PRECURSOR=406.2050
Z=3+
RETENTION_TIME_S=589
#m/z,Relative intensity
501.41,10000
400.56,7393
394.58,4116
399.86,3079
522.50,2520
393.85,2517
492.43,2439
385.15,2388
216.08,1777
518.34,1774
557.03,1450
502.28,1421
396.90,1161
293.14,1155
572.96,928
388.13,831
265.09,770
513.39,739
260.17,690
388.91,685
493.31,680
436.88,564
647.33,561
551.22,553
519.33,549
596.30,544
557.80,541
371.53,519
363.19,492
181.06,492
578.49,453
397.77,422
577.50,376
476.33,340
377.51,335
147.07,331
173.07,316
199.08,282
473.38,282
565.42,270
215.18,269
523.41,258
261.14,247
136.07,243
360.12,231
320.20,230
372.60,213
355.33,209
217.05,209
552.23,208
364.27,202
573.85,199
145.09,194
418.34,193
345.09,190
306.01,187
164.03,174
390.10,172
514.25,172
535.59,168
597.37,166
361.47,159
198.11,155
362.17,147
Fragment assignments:
y(1): 147.07
b(2): 216.08
y(3): 360.12
parent-H2O^3: 400.56
y(7)^2: 436.88
y(4): 473.38
y(8)-H2O^2 or b(4): 492.43
y(8)^2: 501.41
y(9)^2: 565.42
Putative IDs:
#1 SQEM(ox)VH(ox)LVNK	likely
Neutral mass: 1215.593 Da

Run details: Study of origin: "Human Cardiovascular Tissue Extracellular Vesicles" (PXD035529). Sample details: organism: Homo sapiens; material: carotid artery tissue extracellular vesicles. Protease: trypsin. Mass spectrometer Orbitrap Fusion Lumos, fragmentation CID. Expect fragment mass errors of up to 0.5 m/z.